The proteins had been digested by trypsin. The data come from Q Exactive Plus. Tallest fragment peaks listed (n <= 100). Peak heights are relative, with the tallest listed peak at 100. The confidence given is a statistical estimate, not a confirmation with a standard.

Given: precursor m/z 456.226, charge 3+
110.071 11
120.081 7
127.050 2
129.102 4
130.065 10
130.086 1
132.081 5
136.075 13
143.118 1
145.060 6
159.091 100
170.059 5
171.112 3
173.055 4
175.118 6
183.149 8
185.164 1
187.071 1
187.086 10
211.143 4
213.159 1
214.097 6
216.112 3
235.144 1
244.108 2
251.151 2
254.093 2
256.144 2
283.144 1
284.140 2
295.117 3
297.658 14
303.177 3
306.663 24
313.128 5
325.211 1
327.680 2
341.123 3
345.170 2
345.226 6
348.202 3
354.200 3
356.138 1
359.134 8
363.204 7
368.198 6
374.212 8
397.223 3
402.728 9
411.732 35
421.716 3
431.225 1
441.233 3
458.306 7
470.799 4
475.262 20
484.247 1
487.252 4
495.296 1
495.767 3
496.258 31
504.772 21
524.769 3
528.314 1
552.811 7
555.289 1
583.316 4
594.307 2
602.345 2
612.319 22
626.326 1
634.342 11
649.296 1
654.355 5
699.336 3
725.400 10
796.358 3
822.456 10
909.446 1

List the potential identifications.
  DGWWPLHTAAGR, probability 0.99

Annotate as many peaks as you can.
immonium H (110.071), a2 (145.060), immonium W (159.091), b2 (173.055), y1 (175.118), internal PL-CO (183.149), internal PL (211.143), internal GW-CO (216.112), internal GW (244.108), internal LH (251.151), internal WP-CO (256.144), internal WP (284.140), y6-H2O²⁺ (297.658), y3 (303.177), y6²⁺ (306.663), b3-H2O (341.123), internal PLH (348.202), y7-H2O²⁺ (354.200), b3 (359.134), y7²⁺ (363.204), y4 (374.212), internal WPL (397.223), y8-H2O²⁺ (402.728), y8²⁺ (411.732), y5 (475.262), y9-H2O²⁺ (495.767), y9-NH3²⁺ (496.258), y9²⁺ (504.772), y6-H2O (594.307), y6 (612.319), y11²⁺ (626.326), y7 (725.400), y8 (822.456)
Probable second peptide in the scan: VYDRDFLLGLR (3+), giving y3 (345.226), y4 (458.306), b5 (649.296), b6 (796.358), b7 (909.446)